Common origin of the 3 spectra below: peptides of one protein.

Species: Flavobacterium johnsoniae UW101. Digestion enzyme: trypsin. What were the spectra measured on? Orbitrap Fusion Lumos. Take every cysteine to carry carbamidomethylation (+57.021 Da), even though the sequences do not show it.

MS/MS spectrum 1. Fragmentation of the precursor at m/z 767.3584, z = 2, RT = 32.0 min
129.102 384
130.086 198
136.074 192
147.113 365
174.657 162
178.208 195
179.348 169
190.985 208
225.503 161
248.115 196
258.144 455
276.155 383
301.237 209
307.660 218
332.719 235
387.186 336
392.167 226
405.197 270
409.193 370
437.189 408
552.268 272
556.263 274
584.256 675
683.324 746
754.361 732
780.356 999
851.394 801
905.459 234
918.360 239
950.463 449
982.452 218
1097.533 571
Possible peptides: {"ANNHFVAPMFEEK": "high"}
Fragment assignments: 147.113 y1; 276.155 y2; 405.197 y3; 552.268 y4; 780.356 y6; 851.394 y7; 950.463 y8; 1097.533 y9; 437.189 b4; 584.256 b5; 683.324 b6; 754.361 b7; 982.452 b9; 129.102 y1-H2O; 130.086 y1-NH3; 258.144 y2-H2O; 387.186 y3-H2O; 556.263 b10-H2O++; 409.193 a4

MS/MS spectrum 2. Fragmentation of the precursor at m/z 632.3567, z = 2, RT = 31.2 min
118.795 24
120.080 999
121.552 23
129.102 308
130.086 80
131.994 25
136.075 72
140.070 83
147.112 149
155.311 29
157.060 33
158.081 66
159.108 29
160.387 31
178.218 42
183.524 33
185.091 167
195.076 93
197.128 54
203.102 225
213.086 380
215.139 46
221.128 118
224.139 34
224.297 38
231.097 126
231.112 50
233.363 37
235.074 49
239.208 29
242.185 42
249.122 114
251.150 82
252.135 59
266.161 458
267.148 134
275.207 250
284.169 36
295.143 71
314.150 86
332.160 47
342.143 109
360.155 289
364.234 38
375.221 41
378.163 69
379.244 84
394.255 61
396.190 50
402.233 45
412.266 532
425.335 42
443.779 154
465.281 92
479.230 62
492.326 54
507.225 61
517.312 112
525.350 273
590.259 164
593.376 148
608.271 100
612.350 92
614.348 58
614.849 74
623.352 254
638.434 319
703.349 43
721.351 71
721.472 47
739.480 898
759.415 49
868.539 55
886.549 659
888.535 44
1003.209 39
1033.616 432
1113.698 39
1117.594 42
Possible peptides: {"ETFFTLIHKK": "high"}
Fragment assignments: 147.112 y1; 275.207 y2; 412.266 y3; 525.350 y4; 638.434 y5; 739.480 y6; 886.549 y7; 443.779 y7++; 1033.616 y8; 517.312 y8++; 231.097 b2; 378.163 b3; 1117.594 b9; 129.102 y1-H2O; 130.086 y1-NH3; 394.255 y3-H2O; 721.472 y6-H2O; 868.539 y7-H2O; 213.086 b2-H2O; 360.155 b3-H2O; 507.225 b4-H2O; 608.271 b5-H2O; 721.351 b6-H2O; 203.102 a2; 623.352 p-H2O++; 197.128 int. TL-H2O; 215.139 int. TL; 221.128 int. TF-CO; 231.112 int. TF-H2O; 249.122 int. TF; 251.150 int. IH; 266.161 int. HK; 267.148 int. FF-CO; 295.143 int. FF; 364.234 int. LIH; 379.244 int. IHK; 396.190 int. TFF; 465.281 int. TLIH; 492.326 int. LIHK; 120.080 F immonium

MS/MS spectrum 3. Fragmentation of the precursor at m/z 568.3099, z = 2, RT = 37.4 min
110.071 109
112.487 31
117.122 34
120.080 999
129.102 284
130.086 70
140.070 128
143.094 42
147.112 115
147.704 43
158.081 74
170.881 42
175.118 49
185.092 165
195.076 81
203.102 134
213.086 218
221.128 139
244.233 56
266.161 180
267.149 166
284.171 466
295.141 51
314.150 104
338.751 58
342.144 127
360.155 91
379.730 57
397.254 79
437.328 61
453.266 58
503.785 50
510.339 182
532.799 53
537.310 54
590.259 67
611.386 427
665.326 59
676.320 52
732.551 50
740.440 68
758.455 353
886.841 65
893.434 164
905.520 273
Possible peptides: {"ETFFTLIHK": "high"}
Fragment assignments: 147.112 y1; 284.171 y2; 397.254 y3; 510.339 y4; 611.386 y5; 758.455 y6; 379.730 y6++; 905.520 y7; 453.266 y7++; 503.785 y8++; 129.102 y1-H2O; 130.086 y1-NH3; 266.161 y2-H2O; 740.440 y6-H2O; 213.086 b2-H2O; 360.155 b3-H2O; 203.102 a2; 267.149 int. FF-CO; 295.141 int. FF; 110.071 H immonium; 120.080 F immonium

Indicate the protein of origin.
SGNH/GDSL hydrolase family protein (Fjoh_0301, A5FN89).

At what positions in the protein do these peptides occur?
ANNHFVAPMFEEK (60-72), ETFFTLIHK (169-177), ETFFTLIHKK (169-178).

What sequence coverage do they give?
23/293 residues (8%).